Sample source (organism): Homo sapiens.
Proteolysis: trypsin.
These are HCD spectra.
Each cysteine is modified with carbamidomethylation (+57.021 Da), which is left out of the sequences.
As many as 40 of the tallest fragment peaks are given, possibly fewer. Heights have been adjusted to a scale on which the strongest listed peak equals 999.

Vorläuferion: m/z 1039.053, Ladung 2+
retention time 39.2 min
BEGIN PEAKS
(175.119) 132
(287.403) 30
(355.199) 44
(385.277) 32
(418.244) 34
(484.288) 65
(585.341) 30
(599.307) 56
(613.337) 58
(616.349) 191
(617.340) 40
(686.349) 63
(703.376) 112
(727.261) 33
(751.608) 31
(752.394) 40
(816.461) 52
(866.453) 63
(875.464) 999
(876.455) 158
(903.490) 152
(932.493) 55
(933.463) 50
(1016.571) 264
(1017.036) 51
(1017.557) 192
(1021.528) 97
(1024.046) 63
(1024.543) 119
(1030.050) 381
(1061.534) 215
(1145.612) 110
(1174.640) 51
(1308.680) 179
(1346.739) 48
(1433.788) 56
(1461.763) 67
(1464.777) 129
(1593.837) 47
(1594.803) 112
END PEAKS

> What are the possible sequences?
VIDREGVYEISLSPTGVSR
Estimated probability: 99%

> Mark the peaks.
[(175.119, "y1"), (418.244, "y4"), (616.349, "y6"), (703.376, "y7"), (816.461, "y8"), (903.490, "y9"), (1016.571, "y10"), (1145.612, "y11"), (1308.680, "y12"), (1464.777, "y14"), (1593.837, "y15"), (875.464, "y16 2+"), (484.288, "b4"), (613.337, "b5"), (932.493, "b8"), (1061.534, "b9"), (1461.763, "b13"), (599.307, "y6-NH3"), (686.349, "y7-NH3"), (866.453, "y16-H2O 2+"), (752.394, "b7-NH3"), (585.341, "a5"), (1030.050, "p-H2O 2+"), (355.199, "int PTGV")]

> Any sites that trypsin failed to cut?
1 altogether: after R4.

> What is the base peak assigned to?
m/z 875.464 represents y16 2+, namely the last 16 residues (REGVYEISLSPTGVSR), charge 2+.

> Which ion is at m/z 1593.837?
m/z: 1593.837 | Ion: y15 | Description: the last 15 residues (EGVYEISLSPTGVSR), charge 1+